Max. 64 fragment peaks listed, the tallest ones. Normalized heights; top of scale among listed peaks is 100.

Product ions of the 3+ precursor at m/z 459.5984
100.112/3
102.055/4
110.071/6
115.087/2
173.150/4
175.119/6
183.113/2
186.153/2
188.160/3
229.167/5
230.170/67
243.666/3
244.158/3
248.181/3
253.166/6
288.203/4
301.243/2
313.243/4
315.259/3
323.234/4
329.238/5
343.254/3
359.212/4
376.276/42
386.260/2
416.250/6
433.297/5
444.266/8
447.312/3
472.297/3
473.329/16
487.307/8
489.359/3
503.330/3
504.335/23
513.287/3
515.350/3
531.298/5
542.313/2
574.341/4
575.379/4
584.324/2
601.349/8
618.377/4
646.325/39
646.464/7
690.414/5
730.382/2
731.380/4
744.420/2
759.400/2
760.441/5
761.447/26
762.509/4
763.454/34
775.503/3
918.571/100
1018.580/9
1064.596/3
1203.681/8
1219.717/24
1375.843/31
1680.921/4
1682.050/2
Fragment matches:
mz,ion
230.170,tag ion
244.158,y2-NH3(2+)
301.243,a1
329.238,b1
376.276,y1
444.266,b2
487.307,y2-NH3
504.335,y2
513.287,b3-H2O
531.298,b3
601.349,y3-NH3
618.377,y3
646.325,b4
Leading candidate: (tmt)-VDSDLNQK(tmt) (99%)
Modifications: a TMT 6/10/11-plex tag on the N-terminus and a TMT 6/10/11-plex tag on K8; Elemental formula: C53[13C]8H103N13[15N]2O20; Monoisotopic mass: 1375.7713 Da; Precursor error: +1.5 ppm; Bond coverage: 7 of 7; Taxon: Homo sapiens; Neutral mass: 1375.773 Da

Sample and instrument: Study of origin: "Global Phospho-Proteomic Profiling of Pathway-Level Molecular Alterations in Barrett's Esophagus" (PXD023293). The sample under study is from Homo sapiens. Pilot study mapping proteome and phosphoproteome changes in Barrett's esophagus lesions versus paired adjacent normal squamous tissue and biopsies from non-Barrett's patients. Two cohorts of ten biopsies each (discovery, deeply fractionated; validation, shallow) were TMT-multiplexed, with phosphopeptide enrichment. Sample conditions: material: esophageal biopsy; multiplexed: Barrett's esophagus, paired adjacent normal and non-Barrett's control biopsies. The protease here was trypsin. MS/MS acquired on Q Exactive HF-X. Fragment peaks have been charge-reduced to 1+ wherever their charge could be determined.